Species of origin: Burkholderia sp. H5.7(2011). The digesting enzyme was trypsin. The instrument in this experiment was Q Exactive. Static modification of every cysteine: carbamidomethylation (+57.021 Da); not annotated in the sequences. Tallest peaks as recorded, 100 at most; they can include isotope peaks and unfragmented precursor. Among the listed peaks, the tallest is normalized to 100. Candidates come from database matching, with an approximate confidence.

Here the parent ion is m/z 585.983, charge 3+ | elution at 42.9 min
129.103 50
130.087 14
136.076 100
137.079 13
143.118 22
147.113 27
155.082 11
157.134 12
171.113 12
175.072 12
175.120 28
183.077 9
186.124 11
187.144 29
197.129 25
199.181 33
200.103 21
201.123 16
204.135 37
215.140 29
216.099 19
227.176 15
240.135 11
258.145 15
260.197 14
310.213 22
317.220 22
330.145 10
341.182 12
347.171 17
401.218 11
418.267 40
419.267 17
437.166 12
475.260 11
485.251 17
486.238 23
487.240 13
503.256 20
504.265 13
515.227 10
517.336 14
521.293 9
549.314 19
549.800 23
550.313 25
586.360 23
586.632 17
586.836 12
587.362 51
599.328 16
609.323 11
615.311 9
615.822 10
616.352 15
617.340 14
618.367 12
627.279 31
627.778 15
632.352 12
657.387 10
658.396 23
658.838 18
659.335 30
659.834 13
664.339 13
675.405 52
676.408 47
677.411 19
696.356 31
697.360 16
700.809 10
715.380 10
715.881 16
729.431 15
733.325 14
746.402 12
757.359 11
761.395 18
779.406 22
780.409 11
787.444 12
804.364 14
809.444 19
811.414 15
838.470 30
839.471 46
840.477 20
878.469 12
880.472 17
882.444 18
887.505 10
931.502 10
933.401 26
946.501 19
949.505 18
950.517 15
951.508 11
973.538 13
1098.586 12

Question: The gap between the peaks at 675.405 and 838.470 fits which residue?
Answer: Here the gap is 163.065, a match for tyrosine (Y) with its residue mass of 163.063.

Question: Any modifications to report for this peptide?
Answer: None to report.

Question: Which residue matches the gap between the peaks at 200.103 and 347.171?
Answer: Spacing 147.068 -> phenylalanine (F), residue mass 147.068.

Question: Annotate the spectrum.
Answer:
147.11	y1 +K
204.14	y2 +G
317.22	y3 +L
418.27	y4 +T
517.34	y5 +V
675.41	y7 +GT
838.47	y8 +Y
200.10	b2 +QA
347.17	b3 +F
616.35	b6 +VGL
129.10	y1-18
130.09	y1-17
186.12	y2-18
201.12	y4-17^2+
949.51	y9-17
183.08	b2-17
330.15	b3-17
485.25	b5-18
486.24	b5-17
878.47	precursor^2+
240.14	internal GLS-18
258.15	internal GLS
136.08	Y immonium
137.08	Y immonium isotope
419.27	y4 isotope
487.24	b5-17 isotope
950.52	y9-17 isotope

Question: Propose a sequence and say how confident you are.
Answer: {"QAFVGLSSQYGTVTLGK": 0.99}

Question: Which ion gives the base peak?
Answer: At m/z 136.076 the ion is Y immonium, which denotes the immonium ion of tyrosine.

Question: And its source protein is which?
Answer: Porin (WS90_08765, A0A118KKP3, Burkholderia cepacia), residues 108 to 124; it is shared, with other genes numbering 19.